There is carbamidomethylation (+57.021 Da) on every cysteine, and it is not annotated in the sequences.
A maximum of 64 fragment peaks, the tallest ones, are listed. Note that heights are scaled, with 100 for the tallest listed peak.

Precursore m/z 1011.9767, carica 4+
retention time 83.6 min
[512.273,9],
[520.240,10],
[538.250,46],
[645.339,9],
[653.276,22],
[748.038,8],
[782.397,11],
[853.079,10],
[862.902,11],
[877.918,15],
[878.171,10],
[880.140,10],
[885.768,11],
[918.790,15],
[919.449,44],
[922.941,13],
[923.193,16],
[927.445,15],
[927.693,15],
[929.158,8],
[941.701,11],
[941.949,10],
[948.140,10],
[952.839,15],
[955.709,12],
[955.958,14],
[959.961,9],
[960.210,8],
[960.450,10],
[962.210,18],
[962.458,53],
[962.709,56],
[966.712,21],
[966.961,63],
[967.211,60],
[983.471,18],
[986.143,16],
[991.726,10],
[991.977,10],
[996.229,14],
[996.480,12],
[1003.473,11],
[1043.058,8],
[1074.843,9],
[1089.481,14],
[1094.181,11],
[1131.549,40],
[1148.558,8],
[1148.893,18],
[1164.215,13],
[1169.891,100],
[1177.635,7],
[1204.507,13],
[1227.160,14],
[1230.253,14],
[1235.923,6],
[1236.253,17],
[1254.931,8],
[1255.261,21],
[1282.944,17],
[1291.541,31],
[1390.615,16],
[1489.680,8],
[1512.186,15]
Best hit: M[Oxidation]REIVHIQGGQCGNQIGAKFWEVVSDEHGIDPTGTY (prob. 0.90)
Chemical formula: C175H266N50O57S2
Calculated mass: 4043.8894 Da
Precursor mass error: -2.9 ppm
Intensity explained: 44%
Protein's organism: Chlamydomonas reinhardtii
Assigned peaks: 1169.891 = b31(3+) | 538.250 = y5 | 919.449 = b16(2+) | 1131.549 = b30(3+) | 1291.541 = y12 | 653.276 = y6 | 1255.261 = b34(3+) 13C | 983.471 = b18(2+) | 1236.253 = b33(3+) 13C | 1390.615 = y13 | 986.143 = b26(3+) | 918.790 = b24(3+) | 1089.481 = y10 | 1204.507 = y11 | 782.397 = b6 | 862.902 = b15(2+) | 885.768 = b23(3+) | 960.450 = y9 | 520.240 = y5-H2O | 1074.843 = b28(3+) | 645.339 = b5 | 512.273 = b8(2+) | 1254.931 = b34(3+) | 1489.680 = y14 | 1235.923 = b33(3+)

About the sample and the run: Species: Chlamydomonas reinhardtii. The sample: run type: fraction series; strain: UTEX 90; material: whole-cell native extract; treatment: DSSO crosslinking (0.5 mM, 1 hour); extract: size exclusion chromatography fraction of native extract; fraction: SEC fraction 19. Digestion was done with chymotrypsin. Mass spectrometer Orbitrap Fusion Lumos, fragmentation CID.